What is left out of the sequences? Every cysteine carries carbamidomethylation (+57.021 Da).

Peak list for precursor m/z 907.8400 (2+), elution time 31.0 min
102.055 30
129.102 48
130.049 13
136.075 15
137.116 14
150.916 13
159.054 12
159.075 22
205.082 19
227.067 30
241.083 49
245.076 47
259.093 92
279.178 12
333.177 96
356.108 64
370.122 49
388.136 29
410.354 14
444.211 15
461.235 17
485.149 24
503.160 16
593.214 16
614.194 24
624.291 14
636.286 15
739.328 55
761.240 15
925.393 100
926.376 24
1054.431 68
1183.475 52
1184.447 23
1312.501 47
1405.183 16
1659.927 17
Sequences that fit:
1. EDEEEEEGEN(deam)YQKGE | 0.99
PTMs: deamidation on N10; Molecular formula: C72H103N17O38; Bond coverage: 10 of 14; Protein: Secretogranin-1 (CHGB, P05060); Location: 163-177; Measured neutral mass: 1813.665 Da; Residues the ladder does not order: E1-D2, G8-E9, G14-E15
Peak annotations: a1 = 102.06, y1-H2O = 130.05, imm. Y = 136.08, y2 = 205.08, b2-H2O = 227.07, internal EE-H2O = 241.08, b2 = 245.08, internal EE = 259.09, y3 = 333.18, b3-H2O = 356.11, internal EEE-H2O = 370.12, internal EEE = 388.14, y4-NH3 = 444.21, y4 = 461.24, b4-H2O = 485.15, b4 = 503.16, b5-H2O = 614.19, y5 = 624.29, y6 = 739.33, b6 = 761.24, y8 = 925.39, y9 = 1054.43, y10 = 1183.48, y11 = 1312.50

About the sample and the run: Origin (species): Homo sapiens. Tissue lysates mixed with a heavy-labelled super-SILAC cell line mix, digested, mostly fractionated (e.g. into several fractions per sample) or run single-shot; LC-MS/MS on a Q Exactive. Tandem mass spectra were obtained by HCD.